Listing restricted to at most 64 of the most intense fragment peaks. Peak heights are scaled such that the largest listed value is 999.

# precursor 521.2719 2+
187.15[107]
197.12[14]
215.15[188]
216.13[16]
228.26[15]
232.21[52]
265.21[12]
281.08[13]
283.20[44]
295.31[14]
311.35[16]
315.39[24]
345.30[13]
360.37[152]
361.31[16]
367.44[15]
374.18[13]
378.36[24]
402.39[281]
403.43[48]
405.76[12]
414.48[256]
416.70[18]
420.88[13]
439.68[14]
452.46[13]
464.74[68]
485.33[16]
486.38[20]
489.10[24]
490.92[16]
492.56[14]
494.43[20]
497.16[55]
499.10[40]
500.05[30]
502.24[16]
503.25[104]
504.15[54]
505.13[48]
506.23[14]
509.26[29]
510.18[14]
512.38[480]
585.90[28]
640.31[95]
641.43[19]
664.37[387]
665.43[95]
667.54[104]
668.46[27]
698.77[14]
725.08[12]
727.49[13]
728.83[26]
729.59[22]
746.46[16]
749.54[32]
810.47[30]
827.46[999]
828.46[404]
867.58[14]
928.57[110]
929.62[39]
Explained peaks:
mz,ion
187.15,a2
215.15,b2
232.21,y2
360.37,b3-H2O
361.31,b3-H2O iso1
378.36,b3
402.39,y4
403.43,y4 iso1
414.48,y7^2
464.74,y8^2
512.38,precursor-H2O^2
640.31,b5
641.43,b5 iso1
664.37,y6
665.43,y6 iso1
827.46,y7
828.46,y7 iso1
928.57,y8
929.62,y8 iso1
Likeliest peptide: ITYFDGLGR, confident
Chemical formula: C48H72N12O14
Calculated monoisotopic mass: 1040.5291 Da
Precursor mass error: +0.1 ppm
Matched intensity: 77%
Residues the ladder does not order: F4-D5, G6-L7, G8-R9

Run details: Organisms in this study: Bathymodiolus thermophilus and Bathymodiolus azoricus. Recorded for this sample: material: gill tissue. Digestion protease: trypsin. Fragment tolerance: 0.5 m/z.